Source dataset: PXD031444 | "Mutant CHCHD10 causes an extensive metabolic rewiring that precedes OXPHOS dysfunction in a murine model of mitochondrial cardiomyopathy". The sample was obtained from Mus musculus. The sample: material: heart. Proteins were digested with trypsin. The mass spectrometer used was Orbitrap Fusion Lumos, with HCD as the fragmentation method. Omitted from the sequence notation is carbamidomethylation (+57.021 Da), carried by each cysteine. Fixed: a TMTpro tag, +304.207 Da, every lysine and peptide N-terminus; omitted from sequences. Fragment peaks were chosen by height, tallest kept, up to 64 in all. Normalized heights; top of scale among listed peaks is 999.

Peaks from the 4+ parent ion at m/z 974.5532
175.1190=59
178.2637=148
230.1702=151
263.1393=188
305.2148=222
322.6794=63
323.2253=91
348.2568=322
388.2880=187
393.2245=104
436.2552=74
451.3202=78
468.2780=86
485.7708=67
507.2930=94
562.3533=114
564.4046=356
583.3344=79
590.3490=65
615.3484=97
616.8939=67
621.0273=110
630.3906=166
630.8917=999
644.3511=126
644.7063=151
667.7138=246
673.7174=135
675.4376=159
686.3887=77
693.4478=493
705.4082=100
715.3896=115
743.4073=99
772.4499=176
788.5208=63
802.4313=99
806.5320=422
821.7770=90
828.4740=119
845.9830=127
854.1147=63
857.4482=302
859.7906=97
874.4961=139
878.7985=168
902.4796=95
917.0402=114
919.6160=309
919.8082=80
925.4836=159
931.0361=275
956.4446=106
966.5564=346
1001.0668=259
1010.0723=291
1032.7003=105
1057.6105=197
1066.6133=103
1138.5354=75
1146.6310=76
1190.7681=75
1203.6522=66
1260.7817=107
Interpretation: MAHALKPGEFGLASICNGGGGASALLIEKL - 0.99
Modified residues: only the fixed ones
Chemical formula: C155[13C]21H291N39[15N]6O48S2
Calculated monoisotopic mass: 3894.1681 Da
Mass error: +4.0 ppm
Matched intensity: 68%
Bond coverage: 24 of 29
Organism: Mus musculus
Annotation: 305.2148 is whole tag, 322.6794 is b(3)^2, 393.2245 is AHAL internal, 436.2552 is b(1), 507.2930 is b(2), 562.3533 is EK internal, 564.4046 is y(2), 583.3344 is b(11)^3, 621.0273 is b(12)^3, 630.8917 is b(6)^2, 644.3511 is b(3), 644.7063 is b(13)^3, 673.7174 is b(14)^3, 675.4376 is y(3)-H2O, 693.4478 is y(3), 715.3896 is b(4), 772.4499 is b(9)^2, 788.5208 is y(4)-H2O, 806.5320 is y(4), 821.7770 is b(18)^3, 828.4740 is b(5), 845.9830 is b(10)^2, 859.7906 is b(20)^3, 874.4961 is b(11)^2, 878.7985 is b(21)^3, 902.4796 is b(22)^3, 919.6160 is y(5), 931.0361 is b(12)^2, 966.5564 is b(13)^2, 1001.0668 is b(14)-H2O^2, 1010.0723 is b(14)^2, 1032.7003 is y(6), 1057.6105 is b(15)-H2O^2, 1066.6133 is b(15)^2, 1146.6310 is b(16)^2, 1190.7681 is y(8), 1203.6522 is b(17)^2, 1260.7817 is b(6)